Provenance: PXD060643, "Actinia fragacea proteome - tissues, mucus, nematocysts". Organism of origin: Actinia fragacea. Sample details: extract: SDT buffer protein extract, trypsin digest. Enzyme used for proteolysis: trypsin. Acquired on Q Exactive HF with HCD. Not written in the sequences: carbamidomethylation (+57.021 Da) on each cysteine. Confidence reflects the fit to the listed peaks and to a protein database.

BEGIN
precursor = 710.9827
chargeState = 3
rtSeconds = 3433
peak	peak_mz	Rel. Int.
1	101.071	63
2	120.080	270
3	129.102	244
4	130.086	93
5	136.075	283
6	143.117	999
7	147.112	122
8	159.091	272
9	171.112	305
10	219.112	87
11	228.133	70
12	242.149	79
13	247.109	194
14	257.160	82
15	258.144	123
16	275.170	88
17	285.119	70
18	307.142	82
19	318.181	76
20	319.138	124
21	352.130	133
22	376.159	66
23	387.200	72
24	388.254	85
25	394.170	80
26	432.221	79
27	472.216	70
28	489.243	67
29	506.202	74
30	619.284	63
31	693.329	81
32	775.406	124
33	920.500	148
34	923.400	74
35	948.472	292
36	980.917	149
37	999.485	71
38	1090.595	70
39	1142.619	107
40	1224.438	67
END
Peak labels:
147.112 → y1
275.170 → y2
388.254 → y3
999.485 → y7
923.400 → y15^2
980.917 → y16^2
171.112 → b2
129.102 → y1-H2O
130.086 → y1-NH3
257.160 → y2-H2O
143.117 → a2
258.144 → a3
219.112 → internal AF
242.149 → internal LQ
101.071 → immonium Q
120.080 → immonium F
136.075 → immonium Y
159.091 → immonium W
Peptide: AVDGSDYSEHAFDWYLQK, high
Molecular formula: C97H131N23O32; Calculated mass: 2129.9330 Da; Bonds covered: 6 of 17; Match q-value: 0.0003; Peptide ends: one end was not made by the enzyme; Order not fixed by the main ion series: A1-V2, G4-A11, F12-Y15